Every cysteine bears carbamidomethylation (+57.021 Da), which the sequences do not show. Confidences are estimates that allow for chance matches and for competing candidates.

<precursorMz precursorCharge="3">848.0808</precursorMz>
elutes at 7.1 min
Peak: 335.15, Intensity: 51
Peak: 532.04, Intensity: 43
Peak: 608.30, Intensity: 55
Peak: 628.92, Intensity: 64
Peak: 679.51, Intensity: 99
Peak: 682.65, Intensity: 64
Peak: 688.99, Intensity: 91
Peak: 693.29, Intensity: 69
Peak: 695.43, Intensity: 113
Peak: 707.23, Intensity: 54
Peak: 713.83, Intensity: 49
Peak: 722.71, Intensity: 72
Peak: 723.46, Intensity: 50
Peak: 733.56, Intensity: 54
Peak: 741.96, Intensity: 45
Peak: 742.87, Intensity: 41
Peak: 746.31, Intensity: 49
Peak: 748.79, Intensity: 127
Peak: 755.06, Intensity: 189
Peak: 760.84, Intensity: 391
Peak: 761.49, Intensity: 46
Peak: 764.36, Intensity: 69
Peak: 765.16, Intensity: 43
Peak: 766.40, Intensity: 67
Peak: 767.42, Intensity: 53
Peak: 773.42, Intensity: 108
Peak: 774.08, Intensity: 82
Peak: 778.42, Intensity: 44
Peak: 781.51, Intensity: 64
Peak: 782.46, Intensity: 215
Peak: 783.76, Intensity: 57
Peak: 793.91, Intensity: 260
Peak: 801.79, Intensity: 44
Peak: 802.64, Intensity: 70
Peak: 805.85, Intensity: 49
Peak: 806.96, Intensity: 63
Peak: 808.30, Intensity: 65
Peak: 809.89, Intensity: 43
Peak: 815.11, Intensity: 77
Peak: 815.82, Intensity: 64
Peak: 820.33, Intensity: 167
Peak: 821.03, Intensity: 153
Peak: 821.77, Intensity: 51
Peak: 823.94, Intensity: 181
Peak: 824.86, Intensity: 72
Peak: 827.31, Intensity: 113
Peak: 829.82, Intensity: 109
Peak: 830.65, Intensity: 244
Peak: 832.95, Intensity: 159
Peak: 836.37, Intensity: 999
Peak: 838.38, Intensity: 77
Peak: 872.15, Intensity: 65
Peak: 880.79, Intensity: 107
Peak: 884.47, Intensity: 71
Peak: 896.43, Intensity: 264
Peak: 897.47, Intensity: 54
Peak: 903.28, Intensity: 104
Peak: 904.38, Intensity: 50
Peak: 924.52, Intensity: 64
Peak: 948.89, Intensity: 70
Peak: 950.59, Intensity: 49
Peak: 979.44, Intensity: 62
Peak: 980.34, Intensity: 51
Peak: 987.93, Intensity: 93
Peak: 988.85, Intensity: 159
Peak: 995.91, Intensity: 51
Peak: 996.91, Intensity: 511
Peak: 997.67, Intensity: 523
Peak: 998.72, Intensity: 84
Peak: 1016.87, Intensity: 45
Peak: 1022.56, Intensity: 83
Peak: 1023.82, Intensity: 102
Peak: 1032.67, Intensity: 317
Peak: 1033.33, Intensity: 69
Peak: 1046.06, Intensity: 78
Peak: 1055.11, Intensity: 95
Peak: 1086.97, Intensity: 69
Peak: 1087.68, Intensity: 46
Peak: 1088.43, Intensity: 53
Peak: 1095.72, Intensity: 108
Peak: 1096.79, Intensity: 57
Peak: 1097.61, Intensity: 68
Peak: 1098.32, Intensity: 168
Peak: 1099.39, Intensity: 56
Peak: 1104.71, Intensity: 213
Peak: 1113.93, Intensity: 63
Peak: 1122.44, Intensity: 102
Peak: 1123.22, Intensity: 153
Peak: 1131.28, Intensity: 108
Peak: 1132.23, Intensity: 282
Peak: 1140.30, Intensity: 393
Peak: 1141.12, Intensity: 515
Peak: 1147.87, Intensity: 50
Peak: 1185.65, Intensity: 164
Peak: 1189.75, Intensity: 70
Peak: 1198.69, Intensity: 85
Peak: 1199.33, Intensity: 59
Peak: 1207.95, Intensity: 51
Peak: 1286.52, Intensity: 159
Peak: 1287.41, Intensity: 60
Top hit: YVSEAPKKHSETSTTNSSSSVSTK
Est. probability: 99%
Other possibilities: n/a
Mods: none
Formula: C105H172N30O43
Error: +0.4 ppm
Intensity explained: 39%
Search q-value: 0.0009
Protein: Prophage P1 protein 2, mitogenic factor, cell surface lipoprotein (lp_0625, F9UL89)
Taxon: Lactiplantibacillus plantarum
Precursor neutral mass: 2541.221 Da
Order not shown by the fragments: Y1-V2, S3-E4, P6-K7, H9-E11, S13-T14, S22-T23
Peaks accounted for:
- y3, 335.15
- y6, 608.30
- b12++, 679.51
- y20+++, 688.99
- y7, 695.43
- y22+++, 760.84
- b14++, 773.42
- y8, 782.46
- y16++, 820.33
- b15++, 823.94
- y17++, 884.47
- y9, 896.43
- y9 iso1, 897.47
- b17++, 924.52
- y19++, 996.91
- y10, 997.67
- y10 iso1, 998.72
- b9-H2O, 1022.56
- y20++, 1032.67
- b20++, 1055.11
- b21-H2O++, 1095.72
- b21++, 1104.71
- y22++, 1140.30
- y12, 1185.65
- b23++, 1198.69
- y13, 1286.52
- y13 iso1, 1287.41

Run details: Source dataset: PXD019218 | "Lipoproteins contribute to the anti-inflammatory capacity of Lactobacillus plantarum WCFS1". The biological source of the sample is Lactiplantibacillus plantarum WCFS1. Conditions of this sample: strain: WCFS1; material: culture supernatant proteins; medium: chemically defined medium; extract: TCA precipitation, SDS-PAGE gel slices; genotype: lgt deletion mutant; fraction: gel slice 5. Cleavage enzyme: trypsin. MS instrument: LTQ Orbitrap | fragmentation: CID. The fragment scans are low resolution (about ±0.5 m/z).